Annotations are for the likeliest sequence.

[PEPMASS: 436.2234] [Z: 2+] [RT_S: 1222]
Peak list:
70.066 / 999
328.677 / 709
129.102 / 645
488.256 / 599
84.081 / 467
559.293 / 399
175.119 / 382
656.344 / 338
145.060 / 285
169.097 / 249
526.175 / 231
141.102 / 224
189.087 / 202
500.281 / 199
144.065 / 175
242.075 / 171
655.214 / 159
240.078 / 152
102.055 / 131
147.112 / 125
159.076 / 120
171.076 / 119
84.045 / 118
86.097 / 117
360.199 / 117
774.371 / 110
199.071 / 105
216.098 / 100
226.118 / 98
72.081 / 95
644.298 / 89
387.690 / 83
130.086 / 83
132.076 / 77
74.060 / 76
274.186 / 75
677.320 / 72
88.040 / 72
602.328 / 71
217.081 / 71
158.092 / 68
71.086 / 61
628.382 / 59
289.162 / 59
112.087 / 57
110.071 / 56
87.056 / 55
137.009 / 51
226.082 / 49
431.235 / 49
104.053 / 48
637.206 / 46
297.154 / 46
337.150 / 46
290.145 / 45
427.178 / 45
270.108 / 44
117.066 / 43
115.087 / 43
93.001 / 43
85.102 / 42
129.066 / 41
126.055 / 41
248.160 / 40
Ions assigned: 175.119: y1 +R | 289.162: y3 +GG | 360.199: y4 +A | 431.235: y5 +A | 488.256: y6 +G | 559.293: y7 +A | 656.344: y8 +P | 328.677: y8^2+ | 145.060: b2 +SG | 216.098: b3 +A | 158.092: y1-NH3 | 117.066: a2 | 129.066: int. GA | 141.102: int. AP-CO | 169.097: int. AP | 226.118: int. GAP | 297.154: int. GAPA | 70.066: P immonium | 112.087: R-NH3 immonium
Candidate: SGAPAGAAGGR, 99%
Elemental formula: C34H58N14O13; Theoretical neutral mass: 870.4308 Da; Mass error: +1.7 ppm; Intensity explained: 49%; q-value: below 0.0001; Organism: Macaca mulatta; Residues the ladder does not order: S1-G2

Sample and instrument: The study covers Macaca mulatta and Rattus norvegicus. Sample details: material: dorsolateral prefrontal cortex; time: 25.3 years of age; age group: aged; extract: heat-stable fraction, total lysate (unenriched). Digestion of the proteins employed trypsin. The experiment used Q Exactive as its mass spectrometer.